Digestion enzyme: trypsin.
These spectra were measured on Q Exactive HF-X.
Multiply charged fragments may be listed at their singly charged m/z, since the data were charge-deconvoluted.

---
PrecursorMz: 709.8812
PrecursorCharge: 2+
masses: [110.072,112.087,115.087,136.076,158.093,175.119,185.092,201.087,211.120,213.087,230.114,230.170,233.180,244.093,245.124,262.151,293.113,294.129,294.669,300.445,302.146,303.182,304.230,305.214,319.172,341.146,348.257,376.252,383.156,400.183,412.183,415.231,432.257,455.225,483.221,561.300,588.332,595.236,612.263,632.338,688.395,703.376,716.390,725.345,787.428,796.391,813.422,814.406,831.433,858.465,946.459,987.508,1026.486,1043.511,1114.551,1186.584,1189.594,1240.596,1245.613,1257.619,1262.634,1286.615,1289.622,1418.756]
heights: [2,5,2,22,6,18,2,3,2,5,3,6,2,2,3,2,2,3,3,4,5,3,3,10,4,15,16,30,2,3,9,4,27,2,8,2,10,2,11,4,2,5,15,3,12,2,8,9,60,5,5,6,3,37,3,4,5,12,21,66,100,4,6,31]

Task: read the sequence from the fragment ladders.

In neutral form, the 2+ precursor at m/z 709.8812 has a mass of 1417.748 Da.

Starting from water plus a proton (19.018), the y series reads from the C-terminus:
y1 175.119: +156.101 = R
y2 262.151: +87.032 = S
y3 319.172: +57.021 = G
y4 432.257: +113.085 = L/I
y5 561.300: +129.043 = E
y6 632.338: +71.038 = A
y7 703.376: +71.038 = A
y8 831.433: +128.057 = Q
y9 946.459: +115.026 = D
y10 1043.511: +97.052 = P
Intact peptide (MH+) less the final y ion: 375.24 = A with the terminal +304.21

b ions: N-terminus first, starting mass one proton (1.007):
b1 376.252: +375.245 = A with the terminal +304.21
b3 588.332: +212.080 = a gap that may be D + P (this step gives no order)
b4 716.390: +128.058 = Q
b5 787.428: +71.038 = A
b6 858.465: +71.037 = A
b7 987.508: +129.043 = E

The spectrum matches (tmtpro)-APDQAAEIGSR, whose calculated mass is 1417.749 Da. The mass differences alone cannot distinguish L from I.

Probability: 0.99
Identified fragments: y8 = 831.433, y10 = 1043.511, precursor = 1418.756, b1 = 376.252, y4 = 432.257, y1 = 175.119, a1 = 348.257, int. PDQ = 341.146, b4 = 716.390, b5 = 787.428, int. PDQAAE = 612.263, intact tag = 305.214, b3 = 588.332, int. PDQA = 412.183, y8-17 = 814.406, int. PDQAA = 483.221, y8-18 = 813.422, y1-17 = 158.093, b7 = 987.508, y7 = 703.376, int. PD = 213.087, immonium R-17 = 112.087, y3-17 = 302.146, y9 = 946.459, b6 = 858.465, y3 = 319.172, y4-17 = 415.231, y6 = 632.338, y10-17 = 1026.486, int. AE = 201.087, int. QAAE = 400.183, y2-17 = 245.124, y2 = 262.151, int. PD-28 = 185.092, y5 = 561.300, a4 = 688.395, int. DQ = 244.093